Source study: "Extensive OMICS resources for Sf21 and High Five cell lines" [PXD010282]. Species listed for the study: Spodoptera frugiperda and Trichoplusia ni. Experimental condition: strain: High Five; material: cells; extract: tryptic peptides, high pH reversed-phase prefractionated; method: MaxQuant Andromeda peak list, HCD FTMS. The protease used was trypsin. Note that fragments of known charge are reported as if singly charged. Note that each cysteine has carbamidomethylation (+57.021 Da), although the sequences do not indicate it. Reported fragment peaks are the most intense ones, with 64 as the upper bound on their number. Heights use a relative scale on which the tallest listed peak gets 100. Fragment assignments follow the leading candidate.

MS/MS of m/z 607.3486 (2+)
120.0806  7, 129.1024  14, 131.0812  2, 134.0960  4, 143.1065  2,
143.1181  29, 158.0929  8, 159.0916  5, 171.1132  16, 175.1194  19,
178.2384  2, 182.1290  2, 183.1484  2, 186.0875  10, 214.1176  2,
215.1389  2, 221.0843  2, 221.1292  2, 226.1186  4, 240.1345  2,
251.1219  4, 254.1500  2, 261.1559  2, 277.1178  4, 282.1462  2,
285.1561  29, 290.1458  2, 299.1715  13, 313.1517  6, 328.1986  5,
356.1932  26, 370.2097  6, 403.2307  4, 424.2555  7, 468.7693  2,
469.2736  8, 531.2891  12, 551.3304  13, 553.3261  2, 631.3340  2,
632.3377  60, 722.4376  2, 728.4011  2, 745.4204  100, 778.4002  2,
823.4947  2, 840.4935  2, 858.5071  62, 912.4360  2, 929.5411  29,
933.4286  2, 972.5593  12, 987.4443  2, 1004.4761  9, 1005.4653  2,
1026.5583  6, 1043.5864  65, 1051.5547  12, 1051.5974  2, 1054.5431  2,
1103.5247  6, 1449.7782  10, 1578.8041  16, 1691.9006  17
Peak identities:
a2: 143.1181
y1-NH3: 158.0929
b2: 171.1132
y1: 175.1194
int NA: 186.0875
int VN: 214.1176
int LT: 215.1389
b3: 285.1561
y2: 290.1458
int NAL: 299.1715
a4: 328.1986
b4: 356.1932
y3: 403.2307
b5: 469.2736
y4: 531.2891
y5: 632.3377
y6-NH3: 728.4011
y6: 745.4204
y7-H2O: 840.4935
y7: 858.5071
y8: 929.5411
y9-NH3: 1026.5583
y9: 1043.5864
Ranking:
#1 AVNALLTQLDR [high, 99%]
Monoisotopic mass: 1212.6826 Da
Error: +0.0 ppm
Matched intensity: 72%
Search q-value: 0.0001